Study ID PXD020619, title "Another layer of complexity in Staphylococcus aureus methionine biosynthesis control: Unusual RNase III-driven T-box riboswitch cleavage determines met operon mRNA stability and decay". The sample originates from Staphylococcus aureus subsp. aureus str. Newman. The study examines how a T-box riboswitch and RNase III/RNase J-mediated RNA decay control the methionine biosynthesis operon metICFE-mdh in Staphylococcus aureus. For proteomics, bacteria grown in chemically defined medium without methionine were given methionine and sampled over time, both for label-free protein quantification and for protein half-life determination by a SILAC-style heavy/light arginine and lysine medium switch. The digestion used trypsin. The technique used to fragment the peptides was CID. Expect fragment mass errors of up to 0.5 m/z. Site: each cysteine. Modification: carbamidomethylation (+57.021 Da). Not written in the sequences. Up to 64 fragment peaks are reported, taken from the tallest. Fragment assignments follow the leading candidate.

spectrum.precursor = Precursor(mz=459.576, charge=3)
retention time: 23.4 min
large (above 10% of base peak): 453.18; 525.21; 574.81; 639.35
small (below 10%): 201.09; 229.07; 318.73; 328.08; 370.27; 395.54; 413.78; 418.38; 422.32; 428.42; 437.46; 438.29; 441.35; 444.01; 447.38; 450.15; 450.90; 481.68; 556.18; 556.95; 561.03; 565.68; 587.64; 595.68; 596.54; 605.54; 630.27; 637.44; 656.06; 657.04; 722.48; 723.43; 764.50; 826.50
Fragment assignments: y7 826.50 | y9^2 525.21 | y10^2 574.81 | y11^2 639.35 | b2 229.07 | a2 201.09
Top candidate: VEVSK[Label:13C(6)15N(2)]PESQAER[Label:13C(6)15N(4)], 0.99
Formula: C44[13C]12H95N11[15N]6O22
Intensity explained: 63%
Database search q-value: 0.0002
Order taken from the database: S4-K5, P6-R12